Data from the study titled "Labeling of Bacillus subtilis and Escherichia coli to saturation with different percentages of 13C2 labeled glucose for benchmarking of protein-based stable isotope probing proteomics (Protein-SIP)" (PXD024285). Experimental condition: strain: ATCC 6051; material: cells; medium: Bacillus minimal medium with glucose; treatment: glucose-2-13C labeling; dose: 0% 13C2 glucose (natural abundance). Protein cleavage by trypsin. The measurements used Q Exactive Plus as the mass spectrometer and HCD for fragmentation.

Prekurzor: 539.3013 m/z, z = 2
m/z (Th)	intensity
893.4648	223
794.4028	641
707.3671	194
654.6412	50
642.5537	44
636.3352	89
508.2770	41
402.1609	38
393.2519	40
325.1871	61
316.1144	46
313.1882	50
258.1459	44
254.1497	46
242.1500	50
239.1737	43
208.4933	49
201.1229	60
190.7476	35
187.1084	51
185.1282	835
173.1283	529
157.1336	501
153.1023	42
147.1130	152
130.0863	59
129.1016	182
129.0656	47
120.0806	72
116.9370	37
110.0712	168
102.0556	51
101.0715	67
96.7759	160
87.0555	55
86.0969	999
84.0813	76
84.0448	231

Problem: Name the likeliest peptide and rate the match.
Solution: {"LAVSAGADFVK": "99%"}

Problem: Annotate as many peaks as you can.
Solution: 86.0969 is immonium L/I, 185.1282 is b2, 794.4028 is y8, 157.1336 is a2, 893.4648 is y9, 707.3671 is y7, 129.1016 is y1-H2O, 147.1130 is y1, 636.3352 is y6, 84.0813 is immonium K-NH3, 120.0806 is immonium F, 101.0715 is internal AG-CO, 130.0863 is y1-NH3, 187.1084 is internal VS, 129.0656 is internal AG, 258.1459 is internal AVS, 508.2770 is y4, 393.2519 is y3

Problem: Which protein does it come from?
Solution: Deoxyribose-phosphate aldolase (deoC, P39121, Bacillus subtilis), residues 142 to 152.

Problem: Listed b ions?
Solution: b2.

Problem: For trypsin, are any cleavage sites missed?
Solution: Zero missed sites.

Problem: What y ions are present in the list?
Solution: y1, y3, y4, y6, y7, y8 and y9.